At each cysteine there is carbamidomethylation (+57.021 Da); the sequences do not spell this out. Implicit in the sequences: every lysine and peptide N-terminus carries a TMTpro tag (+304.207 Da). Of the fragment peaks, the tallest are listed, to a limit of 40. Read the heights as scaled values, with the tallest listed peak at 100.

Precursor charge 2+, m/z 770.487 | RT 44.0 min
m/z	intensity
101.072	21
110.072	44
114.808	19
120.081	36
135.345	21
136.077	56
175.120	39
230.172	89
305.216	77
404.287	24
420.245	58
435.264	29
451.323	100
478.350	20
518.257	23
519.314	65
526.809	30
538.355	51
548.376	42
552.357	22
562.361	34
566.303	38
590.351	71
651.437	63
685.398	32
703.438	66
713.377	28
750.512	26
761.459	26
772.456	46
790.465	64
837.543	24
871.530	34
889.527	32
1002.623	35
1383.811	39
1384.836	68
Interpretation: DVALSVLSK
Probability correct: 99%
Could also be: nothing close
Modified residues: only the fixed ones; Calculated mass: 1538.9529 Da; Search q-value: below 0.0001; Source protein: Cell division cycle protein 27 homolog (Cdc27, A2A6Q5); Species: Mus musculus; Stretches of unproven order: none
Interpreted peaks:
  305.216 cleaved tag
  420.245 b1
  451.323 y1
  519.314 b2
  538.355 y2
  552.357 y8-NH3 2+
  562.361 a3
  590.351 b3
  651.437 y3
  703.438 b4
  750.512 y4
  772.456 b5-H2O
  790.465 b5
  837.543 y5
  871.530 b6-H2O
  889.527 b6
  1002.623 b7

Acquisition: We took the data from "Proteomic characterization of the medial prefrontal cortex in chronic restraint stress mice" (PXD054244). Taxonomy: Mus musculus. Proteins were subjected to digestion with trypsin. Acquired on Orbitrap Fusion Lumos.